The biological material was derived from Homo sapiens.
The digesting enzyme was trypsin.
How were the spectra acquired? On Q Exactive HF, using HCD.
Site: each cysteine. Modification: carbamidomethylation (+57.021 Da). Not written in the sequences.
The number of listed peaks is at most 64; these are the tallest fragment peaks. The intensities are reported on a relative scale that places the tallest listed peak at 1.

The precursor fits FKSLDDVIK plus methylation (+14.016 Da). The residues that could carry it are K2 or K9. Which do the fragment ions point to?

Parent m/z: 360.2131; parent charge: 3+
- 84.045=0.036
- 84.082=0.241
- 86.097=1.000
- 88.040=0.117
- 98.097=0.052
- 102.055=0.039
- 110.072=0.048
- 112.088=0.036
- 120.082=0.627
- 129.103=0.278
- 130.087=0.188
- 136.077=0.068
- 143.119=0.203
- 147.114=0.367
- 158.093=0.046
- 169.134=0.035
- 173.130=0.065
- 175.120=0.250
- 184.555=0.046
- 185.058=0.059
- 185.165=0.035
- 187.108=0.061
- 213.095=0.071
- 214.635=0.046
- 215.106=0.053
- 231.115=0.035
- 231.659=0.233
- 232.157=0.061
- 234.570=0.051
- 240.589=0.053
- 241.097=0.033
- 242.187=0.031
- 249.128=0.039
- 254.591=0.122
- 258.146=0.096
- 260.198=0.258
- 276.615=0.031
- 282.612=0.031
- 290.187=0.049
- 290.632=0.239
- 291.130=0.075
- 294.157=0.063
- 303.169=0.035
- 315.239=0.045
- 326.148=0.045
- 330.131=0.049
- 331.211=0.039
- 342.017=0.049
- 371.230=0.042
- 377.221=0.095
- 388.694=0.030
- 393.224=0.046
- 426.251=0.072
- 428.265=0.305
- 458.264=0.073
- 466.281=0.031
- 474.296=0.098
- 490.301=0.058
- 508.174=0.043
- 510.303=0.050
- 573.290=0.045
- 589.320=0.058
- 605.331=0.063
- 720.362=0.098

So it is K2: FK(me)SLDDVIK. The ions y1+ at 147.114, y2+ at 260.198 and b6+ at 720.362 fit K2 and not K9.

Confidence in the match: probable
Peak annotations: 86.097 L/I immonium, 120.082 F immonium, 147.114 y1+, 129.103 y1-H2O+, 260.198 y2+, 84.082 K-NH3 immonium, 130.087 y1-NH3+, 88.040 D immonium, 720.362 b6+, 474.296 y4+, 377.221 b3+, 458.264 internal-K(me)SLD, 605.331 b5+, 187.108 internal-DV-CO, 490.301 b4+, 589.320 y5+, 215.106 internal-DV, 290.187 b2+, 330.131 internal-DDV, 303.169 b5++, 242.187 y2-H2O+, 466.281 y8++